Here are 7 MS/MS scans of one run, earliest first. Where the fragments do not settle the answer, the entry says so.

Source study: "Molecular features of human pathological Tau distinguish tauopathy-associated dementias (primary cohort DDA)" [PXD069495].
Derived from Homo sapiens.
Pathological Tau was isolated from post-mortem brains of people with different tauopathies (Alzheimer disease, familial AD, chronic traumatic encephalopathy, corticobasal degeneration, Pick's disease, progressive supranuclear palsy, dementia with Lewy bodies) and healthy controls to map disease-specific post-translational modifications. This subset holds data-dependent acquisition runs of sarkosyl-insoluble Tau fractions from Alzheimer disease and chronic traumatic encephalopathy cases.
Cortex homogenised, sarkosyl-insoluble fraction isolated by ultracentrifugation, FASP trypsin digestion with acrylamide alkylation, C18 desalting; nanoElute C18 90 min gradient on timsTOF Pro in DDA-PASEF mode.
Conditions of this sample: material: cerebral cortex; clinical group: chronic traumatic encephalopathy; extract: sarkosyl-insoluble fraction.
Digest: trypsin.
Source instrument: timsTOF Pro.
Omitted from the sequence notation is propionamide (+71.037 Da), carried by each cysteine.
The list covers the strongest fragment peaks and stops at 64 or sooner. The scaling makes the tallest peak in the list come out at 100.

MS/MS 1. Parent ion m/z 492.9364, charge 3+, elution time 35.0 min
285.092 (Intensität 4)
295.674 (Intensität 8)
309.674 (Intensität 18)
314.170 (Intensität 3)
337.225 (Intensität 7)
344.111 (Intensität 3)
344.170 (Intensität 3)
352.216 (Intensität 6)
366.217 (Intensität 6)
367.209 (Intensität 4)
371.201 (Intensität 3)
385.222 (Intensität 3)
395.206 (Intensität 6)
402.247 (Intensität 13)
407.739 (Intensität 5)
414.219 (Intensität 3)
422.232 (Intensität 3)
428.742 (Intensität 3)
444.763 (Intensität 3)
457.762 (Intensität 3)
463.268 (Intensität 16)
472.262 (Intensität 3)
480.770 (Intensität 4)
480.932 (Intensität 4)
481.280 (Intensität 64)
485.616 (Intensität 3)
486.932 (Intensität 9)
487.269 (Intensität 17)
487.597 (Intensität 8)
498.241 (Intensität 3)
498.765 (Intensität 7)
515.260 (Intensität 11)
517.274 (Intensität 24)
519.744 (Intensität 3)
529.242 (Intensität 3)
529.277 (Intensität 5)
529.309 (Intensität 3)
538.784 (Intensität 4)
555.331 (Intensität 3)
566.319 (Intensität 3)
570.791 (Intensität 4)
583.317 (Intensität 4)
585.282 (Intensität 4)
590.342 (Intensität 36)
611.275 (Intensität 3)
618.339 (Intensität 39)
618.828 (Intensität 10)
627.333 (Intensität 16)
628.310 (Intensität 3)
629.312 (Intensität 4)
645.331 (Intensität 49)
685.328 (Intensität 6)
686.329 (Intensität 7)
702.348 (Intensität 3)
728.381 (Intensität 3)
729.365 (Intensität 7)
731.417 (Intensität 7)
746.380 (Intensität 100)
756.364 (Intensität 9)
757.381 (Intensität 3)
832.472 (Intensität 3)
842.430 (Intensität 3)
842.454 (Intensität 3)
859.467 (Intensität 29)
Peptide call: QLLS(-h2o)GHLTQDQVR
Reliability: 30%
Fragment annotation:
309.674,b6++
314.170,y5-H2O++
337.225,b3-H2O
366.217,b7++
385.222,y3-NH3
402.247,y3
407.739,b8-H2O++
463.268,b5-H2O
472.262,b9-NH3++
480.770,b9++
481.280,b5
486.932,precursor-H2O+++
487.269,precursor-NH3+++
498.765,y8++
517.274,y4
529.277,b10-H2O++
590.342,a6
618.339,b6
627.333,y5-H2O
628.310,y5-NH3
645.331,y5
728.381,y6-H2O
729.365,y6-NH3
731.417,b7
746.380,y6
832.472,b8
842.430,y7-NH3
859.467,y7

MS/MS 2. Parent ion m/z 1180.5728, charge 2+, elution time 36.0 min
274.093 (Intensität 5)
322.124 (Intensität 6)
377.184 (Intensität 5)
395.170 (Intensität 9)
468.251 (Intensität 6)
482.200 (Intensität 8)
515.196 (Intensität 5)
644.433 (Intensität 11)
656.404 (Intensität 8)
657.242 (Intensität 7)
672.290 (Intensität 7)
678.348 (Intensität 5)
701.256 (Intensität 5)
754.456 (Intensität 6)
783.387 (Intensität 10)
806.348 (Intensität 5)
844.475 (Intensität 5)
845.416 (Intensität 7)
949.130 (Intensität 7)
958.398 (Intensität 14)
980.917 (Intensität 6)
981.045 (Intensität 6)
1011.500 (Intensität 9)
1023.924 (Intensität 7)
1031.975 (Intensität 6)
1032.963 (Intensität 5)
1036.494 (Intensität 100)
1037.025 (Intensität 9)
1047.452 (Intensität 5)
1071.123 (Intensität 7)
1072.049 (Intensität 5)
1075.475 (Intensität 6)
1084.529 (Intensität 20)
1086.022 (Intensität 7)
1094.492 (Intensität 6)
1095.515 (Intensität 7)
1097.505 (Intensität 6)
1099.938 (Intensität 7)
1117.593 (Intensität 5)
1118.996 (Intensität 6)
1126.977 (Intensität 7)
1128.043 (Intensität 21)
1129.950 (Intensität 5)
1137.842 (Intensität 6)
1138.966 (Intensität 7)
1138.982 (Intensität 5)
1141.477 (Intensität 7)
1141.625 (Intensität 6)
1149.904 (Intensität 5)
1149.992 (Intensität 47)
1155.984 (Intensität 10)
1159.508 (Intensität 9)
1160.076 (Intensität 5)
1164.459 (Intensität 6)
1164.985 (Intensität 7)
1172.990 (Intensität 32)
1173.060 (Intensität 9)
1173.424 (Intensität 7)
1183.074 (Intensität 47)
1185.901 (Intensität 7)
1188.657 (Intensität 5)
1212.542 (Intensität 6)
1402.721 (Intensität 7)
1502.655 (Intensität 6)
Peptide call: VAKPDLVHQEAVDKEESYESS
Reliability: 80%
Fragment annotation:
322.124,y3
701.256,y6
958.398,y8
1011.500,b18-NH3++
1084.529,b19++
1095.515,y19++
1117.593,b10
1128.043,b20++
1402.721,b13

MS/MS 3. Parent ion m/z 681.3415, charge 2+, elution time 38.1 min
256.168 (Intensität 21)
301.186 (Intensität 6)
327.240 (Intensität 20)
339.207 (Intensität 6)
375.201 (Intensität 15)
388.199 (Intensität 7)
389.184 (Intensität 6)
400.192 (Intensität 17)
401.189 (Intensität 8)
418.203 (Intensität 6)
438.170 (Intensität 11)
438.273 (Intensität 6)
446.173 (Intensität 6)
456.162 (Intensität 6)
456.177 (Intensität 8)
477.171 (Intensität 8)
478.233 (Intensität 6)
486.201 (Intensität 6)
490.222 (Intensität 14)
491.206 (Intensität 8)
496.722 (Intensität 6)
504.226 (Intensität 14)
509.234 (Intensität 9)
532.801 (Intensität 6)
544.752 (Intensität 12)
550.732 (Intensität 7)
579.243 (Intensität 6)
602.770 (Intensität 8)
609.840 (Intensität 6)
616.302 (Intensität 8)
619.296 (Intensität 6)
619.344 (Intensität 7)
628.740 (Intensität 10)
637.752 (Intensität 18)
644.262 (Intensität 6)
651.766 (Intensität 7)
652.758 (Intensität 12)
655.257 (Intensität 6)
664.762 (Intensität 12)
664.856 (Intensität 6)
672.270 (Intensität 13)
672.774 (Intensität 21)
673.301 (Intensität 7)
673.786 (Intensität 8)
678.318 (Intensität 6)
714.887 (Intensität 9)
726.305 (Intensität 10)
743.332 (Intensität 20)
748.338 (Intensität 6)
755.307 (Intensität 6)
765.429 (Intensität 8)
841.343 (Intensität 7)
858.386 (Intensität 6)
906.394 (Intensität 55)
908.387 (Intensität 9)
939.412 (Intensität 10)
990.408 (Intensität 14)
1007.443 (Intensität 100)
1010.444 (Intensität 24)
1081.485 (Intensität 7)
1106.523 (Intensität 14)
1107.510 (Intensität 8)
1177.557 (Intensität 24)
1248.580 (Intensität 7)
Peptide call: LAAVTYN(-nh3)GVDNNK
Reliability: 70%
Fragment annotation:
256.168,b3
375.201,y3
438.273,b5-H2O
490.222,y4
504.226,y9++
544.752,y10-H2O++
619.344,b6
726.305,y7-NH3
743.332,y7
906.394,y8
990.408,y9-NH3
1007.443,y9
1106.523,y10
1177.557,y11
1248.580,y12

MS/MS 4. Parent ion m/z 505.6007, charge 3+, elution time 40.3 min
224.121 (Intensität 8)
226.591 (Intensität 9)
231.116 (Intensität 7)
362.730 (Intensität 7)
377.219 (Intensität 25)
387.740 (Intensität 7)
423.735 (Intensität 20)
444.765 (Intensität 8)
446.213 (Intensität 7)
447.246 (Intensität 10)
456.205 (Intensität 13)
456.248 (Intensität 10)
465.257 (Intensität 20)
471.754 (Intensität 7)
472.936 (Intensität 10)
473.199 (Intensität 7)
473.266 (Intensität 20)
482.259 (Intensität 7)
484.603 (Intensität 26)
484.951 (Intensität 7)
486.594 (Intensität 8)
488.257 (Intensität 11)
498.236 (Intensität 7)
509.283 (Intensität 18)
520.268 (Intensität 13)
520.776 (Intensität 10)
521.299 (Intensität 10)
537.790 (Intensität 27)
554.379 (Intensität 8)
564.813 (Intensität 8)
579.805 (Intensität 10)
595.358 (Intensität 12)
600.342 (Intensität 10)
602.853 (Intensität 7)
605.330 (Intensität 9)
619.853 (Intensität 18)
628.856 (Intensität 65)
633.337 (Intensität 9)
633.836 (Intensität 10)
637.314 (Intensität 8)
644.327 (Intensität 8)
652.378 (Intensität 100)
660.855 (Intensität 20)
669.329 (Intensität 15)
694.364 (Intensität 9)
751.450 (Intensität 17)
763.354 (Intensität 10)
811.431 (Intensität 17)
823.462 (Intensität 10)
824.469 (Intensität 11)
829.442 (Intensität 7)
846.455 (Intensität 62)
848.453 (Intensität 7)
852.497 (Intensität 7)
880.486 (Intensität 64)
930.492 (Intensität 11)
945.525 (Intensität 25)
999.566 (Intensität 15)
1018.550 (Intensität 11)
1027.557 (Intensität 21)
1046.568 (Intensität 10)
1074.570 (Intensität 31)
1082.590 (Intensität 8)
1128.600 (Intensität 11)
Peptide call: GHGLRPLDVEFM(ox)K
Reliability: 55%
Fragment annotation:
377.219,y3-CH4SO
423.735,b8++
473.266,b9++
486.594,y12+++
521.299,b5
537.790,b10++
600.342,b6-H2O
605.330,y5-CH4SO
628.856,y11-CH4SO++
660.855,y11++
669.329,y5
829.442,b8-NH3
846.455,b8
930.492,y8-CH4SO
945.525,b9
1046.568,a10
1074.570,b10

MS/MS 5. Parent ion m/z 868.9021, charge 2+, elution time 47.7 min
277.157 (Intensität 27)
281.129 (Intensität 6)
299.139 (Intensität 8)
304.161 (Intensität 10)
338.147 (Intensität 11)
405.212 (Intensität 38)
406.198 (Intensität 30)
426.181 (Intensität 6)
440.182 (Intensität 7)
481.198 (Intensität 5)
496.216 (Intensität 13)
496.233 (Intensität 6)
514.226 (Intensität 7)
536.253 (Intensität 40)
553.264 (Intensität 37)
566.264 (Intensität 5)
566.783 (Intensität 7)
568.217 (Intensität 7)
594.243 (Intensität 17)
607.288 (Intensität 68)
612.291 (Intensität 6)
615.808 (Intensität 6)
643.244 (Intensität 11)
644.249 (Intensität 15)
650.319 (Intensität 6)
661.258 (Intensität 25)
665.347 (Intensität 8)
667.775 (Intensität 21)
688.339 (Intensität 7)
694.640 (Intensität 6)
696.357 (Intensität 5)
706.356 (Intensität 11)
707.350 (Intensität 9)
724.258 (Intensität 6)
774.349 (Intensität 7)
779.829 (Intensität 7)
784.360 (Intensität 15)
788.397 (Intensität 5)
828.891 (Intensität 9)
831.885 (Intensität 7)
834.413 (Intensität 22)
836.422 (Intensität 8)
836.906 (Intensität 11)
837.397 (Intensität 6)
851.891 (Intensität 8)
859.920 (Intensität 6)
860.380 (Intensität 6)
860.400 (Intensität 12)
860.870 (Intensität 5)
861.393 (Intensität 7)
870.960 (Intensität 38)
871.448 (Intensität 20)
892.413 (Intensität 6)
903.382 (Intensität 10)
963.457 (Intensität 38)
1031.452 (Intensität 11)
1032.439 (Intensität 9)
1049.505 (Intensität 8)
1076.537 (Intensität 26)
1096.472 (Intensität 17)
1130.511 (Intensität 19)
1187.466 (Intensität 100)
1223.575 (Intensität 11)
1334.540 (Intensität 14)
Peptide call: ANTGS(fo)AMLEQVAMTER
Reliability: 25%
Could also be: (fo)-ANTGSAMLEQVAMTER (prob. 20%); ANT(fo)GSAMLEQVAMTER (prob. 5%)
Localization is not certain.
Fragment annotation (first sequence):
304.161,y2
405.212,y3
536.253,y4
607.288,y5
643.244,b7-H2O
661.258,b7
688.339,y6-H2O
706.356,y6
774.349,b8
834.413,y7
860.380,precursor-NH3++
903.382,b9
963.457,y8
1031.452,b10
1076.537,y9
1130.511,b11

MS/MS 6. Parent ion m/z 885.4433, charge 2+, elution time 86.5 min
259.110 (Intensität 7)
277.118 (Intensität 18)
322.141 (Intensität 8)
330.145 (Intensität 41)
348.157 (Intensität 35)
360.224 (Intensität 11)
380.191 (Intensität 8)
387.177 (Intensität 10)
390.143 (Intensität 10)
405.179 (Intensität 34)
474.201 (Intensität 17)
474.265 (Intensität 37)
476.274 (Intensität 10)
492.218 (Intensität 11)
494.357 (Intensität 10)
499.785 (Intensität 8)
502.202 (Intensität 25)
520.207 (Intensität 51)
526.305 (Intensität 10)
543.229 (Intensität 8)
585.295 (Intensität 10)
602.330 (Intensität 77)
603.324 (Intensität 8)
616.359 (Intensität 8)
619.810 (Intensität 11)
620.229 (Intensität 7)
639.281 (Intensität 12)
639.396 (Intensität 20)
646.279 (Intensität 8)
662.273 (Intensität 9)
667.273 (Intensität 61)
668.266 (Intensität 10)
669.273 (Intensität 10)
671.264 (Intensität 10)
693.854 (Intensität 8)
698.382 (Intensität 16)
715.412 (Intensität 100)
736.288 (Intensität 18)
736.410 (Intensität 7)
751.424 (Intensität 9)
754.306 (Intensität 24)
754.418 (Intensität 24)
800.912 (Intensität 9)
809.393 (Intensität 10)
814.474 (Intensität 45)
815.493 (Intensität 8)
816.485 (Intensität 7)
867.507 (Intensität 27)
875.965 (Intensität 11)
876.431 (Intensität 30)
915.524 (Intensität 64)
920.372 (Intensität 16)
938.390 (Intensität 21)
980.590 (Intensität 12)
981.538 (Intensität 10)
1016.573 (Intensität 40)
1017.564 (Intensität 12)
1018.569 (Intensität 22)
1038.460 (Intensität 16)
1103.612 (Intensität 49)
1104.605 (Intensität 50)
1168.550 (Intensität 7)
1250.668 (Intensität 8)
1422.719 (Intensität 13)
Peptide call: (fo)-FTAGDFSTTVIQNVNK
Reliability: 90%
Monoisotopic mass: 1768.8632 Da
Matched intensity: 65%
Source protein: V-type proton ATPase subunit D (ATP6V1D, Q9Y5K8)
Taxon: Homo sapiens
Fragment annotation:
259.110,b2-H2O
277.118,b2
330.145,b3-H2O
348.157,b3
360.224,y3
405.179,b4
474.265,y4
499.785,y9-H2O++
502.202,b5-H2O
520.207,b5
585.295,y5-NH3
602.330,y5
639.281,a6
667.273,b6
698.382,y6-NH3
715.412,y6
736.288,b7-H2O
754.306,b7
814.474,y7
876.431,precursor-H2O++
915.524,y8
938.390,b9-H2O
1016.573,y9
1103.612,y10
1168.550,b11
1250.668,y11
1422.719,y13

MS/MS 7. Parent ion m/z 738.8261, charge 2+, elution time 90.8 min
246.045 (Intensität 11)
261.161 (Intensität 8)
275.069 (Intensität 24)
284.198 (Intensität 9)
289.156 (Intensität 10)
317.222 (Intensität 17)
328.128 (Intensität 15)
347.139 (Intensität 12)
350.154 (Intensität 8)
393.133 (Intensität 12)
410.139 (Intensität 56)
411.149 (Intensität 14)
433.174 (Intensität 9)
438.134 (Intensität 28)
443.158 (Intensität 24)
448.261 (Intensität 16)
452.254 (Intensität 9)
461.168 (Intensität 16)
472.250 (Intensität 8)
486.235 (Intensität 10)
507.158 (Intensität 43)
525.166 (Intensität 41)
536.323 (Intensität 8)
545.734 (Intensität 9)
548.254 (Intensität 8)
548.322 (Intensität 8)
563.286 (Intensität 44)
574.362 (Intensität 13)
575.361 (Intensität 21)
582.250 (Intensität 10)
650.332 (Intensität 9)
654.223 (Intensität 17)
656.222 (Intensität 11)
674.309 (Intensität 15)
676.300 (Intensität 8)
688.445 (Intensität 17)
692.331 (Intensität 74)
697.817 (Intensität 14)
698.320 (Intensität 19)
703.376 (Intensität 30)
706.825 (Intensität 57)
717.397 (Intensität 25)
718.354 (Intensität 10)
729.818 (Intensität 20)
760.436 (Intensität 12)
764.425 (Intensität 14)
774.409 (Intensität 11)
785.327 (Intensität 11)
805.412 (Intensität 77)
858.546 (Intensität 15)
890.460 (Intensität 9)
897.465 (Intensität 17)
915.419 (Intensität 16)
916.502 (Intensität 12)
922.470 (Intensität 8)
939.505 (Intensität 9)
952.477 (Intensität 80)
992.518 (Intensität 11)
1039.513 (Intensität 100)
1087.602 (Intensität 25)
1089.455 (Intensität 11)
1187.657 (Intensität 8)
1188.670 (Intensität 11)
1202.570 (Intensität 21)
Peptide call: (fo)-DMYSFLEDMGLK
Reliability: 90%
Monoisotopic mass: 1475.6313 Da
Matched intensity: 52%
Source protein: Alpha-2-macroglobulin (A2M, P01023)
Taxon: Homo sapiens
Fragment annotation:
261.161,internal FL
275.069,b2
317.222,y3
410.139,a3
438.134,b3
448.261,y4
507.158,b4-H2O
525.166,b4
563.286,y5
654.223,b5-H2O
674.309,y6-H2O
692.331,y6
729.818,precursor-H2O++
785.327,b6
805.412,y7
952.477,y8
1039.513,y9
1202.570,y10